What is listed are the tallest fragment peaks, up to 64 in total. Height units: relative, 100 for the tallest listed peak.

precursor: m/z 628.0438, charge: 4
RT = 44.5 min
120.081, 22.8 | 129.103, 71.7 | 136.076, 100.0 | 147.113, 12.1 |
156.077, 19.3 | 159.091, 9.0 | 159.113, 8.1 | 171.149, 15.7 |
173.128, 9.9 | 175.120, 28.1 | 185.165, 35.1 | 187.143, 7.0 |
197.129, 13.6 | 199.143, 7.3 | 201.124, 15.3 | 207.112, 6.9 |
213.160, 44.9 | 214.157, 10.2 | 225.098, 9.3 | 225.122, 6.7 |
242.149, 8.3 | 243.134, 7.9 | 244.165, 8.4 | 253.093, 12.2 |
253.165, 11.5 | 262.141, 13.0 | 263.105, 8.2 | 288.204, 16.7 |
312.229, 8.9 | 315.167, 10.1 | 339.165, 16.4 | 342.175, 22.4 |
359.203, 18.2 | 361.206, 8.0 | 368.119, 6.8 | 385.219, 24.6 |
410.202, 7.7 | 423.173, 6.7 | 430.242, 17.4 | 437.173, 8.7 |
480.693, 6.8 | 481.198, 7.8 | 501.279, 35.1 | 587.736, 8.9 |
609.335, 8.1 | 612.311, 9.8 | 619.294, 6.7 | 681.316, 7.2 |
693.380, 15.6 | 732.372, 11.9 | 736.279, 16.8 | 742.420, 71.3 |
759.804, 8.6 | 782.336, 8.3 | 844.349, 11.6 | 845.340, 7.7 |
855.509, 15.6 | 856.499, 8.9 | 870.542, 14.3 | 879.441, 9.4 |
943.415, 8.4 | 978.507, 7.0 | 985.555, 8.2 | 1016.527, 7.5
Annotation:
  175.120 y1 +R
  359.203 y3 +PS
  430.242 y4 +A
  501.279 y5 +A
  315.167 y6++ +Q
  742.420 y7 +L
  855.509 y8 +I
  736.279 b6
  437.173 b7++ +H
  480.693 b8++ +S
  587.736 b10++ +VD
  342.175 y3-NH3
  207.112 y4-NH3++
  612.311 y6-NH3
  368.119 int(DDH)
  136.076 imm Y
  481.198 b8++ isotope
Rank 1: [Formyl]-DAYKDDHSVDIDDHILQAAPSR (moderate, 75%)
Precursor neutral mass: 2508.146 Da

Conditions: Sample conditions: material: conidial surface peptides (trypsin shaving); medium: potato dextrose agar. Proteins were subjected to digestion with trypsin. Spectrometer: Q Exactive HF.